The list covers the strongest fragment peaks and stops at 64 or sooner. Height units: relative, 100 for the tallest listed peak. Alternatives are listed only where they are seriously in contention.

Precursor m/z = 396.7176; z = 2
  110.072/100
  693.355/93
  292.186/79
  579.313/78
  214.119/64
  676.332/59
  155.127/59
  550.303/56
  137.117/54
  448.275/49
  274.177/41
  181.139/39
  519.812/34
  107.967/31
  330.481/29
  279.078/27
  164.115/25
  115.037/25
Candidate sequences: {"VNMGVHK[Label:13C(6)15N(2)]": "near certain"}
Elemental formula: C27[13C]6H57N9[15N]2O9S
Mass error: +0.4 ppm
Intensity explained: 72%
Backbone bonds with an ion: 5 of 6
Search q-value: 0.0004
From protein: Protein FAM91A1 (FAM91A1, Q658Y4)
Taxon: Homo sapiens
Observed mass: 791.421 Da
Peak annotations:
- imm H, 110.072
- y1-H2O, 137.117
- y1, 155.127
- b2, 214.119
- y2-H2O, 274.177
- y2, 292.186
- y4, 448.275
- y5, 579.313
- y6-NH3, 676.332
- y6, 693.355

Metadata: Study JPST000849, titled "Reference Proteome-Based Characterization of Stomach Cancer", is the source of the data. organism=Homo sapiens. Sample conditions: strain: MKN-74; material: cells; health: stomach cancer; fraction: fraction 7. For digestion, trypsin was used. Mass spectrometer: Q Exactive. Fragmentation method: HCD.